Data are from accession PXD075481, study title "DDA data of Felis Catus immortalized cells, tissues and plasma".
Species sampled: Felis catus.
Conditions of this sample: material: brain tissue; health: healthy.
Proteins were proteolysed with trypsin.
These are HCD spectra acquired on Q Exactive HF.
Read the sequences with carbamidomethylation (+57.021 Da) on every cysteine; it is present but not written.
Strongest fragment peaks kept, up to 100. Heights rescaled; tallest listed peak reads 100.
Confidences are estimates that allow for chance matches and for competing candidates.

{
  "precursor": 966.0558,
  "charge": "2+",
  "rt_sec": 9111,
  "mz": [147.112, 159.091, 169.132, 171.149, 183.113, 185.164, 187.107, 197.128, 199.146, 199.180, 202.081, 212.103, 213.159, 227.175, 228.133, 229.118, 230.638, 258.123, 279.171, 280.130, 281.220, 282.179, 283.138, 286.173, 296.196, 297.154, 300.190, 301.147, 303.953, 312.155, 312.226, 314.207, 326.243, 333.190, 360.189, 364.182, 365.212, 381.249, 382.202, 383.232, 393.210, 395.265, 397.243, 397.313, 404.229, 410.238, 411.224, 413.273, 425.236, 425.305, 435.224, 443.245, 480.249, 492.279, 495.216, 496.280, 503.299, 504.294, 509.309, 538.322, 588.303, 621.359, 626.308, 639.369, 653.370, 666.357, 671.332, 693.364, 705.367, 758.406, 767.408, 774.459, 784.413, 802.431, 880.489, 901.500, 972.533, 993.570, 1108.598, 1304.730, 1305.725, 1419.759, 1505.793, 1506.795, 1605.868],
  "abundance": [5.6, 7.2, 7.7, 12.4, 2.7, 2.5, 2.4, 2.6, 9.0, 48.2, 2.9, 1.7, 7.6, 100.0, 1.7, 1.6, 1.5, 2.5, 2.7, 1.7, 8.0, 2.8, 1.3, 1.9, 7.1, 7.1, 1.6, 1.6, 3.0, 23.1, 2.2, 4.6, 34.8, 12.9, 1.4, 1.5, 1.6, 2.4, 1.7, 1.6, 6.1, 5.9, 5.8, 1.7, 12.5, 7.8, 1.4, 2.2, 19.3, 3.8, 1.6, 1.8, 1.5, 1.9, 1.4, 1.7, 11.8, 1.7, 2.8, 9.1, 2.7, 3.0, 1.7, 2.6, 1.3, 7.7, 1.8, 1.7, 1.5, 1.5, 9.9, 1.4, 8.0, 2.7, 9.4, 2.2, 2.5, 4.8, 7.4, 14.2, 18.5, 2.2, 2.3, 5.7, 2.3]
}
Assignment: LLVVSN[+0.9840]PVDILTYVAWK (98%)
Mods: deamidation on N6
Calculated monoisotopic mass: 1930.0816 Da
Precursor mass error: +8.0 ppm
Matched peaks: y1 at 147.112, y2 at 333.190, y3 at 404.229, y4 at 503.299, y5 at 666.357, y6 at 767.408, y7 at 880.489, y8 at 993.570, y9 at 1108.598, y11 at 1304.730, y12 at 1419.759, y13 at 1506.795, y14 at 1605.868, b2 at 227.175, b3 at 326.243, b4 at 425.305, a2 at 199.180, a4 at 397.313, internal PV-CO at 169.132, internal LV-CO at 185.164, internal VS at 187.107, internal PV at 197.128, internal LV at 213.159, internal DI at 229.118, internal AW at 258.123, internal VVS at 286.173, internal N[+0.9840]PV at 312.155, internal LVV at 312.226, internal TYV at 364.182, internal PVDI at 425.236, internal TYVA at 435.224, internal DILT at 443.245, internal PVDIL at 538.322, internal PVDILT at 639.369, imm(W) at 159.091, y11 isotope at 1305.725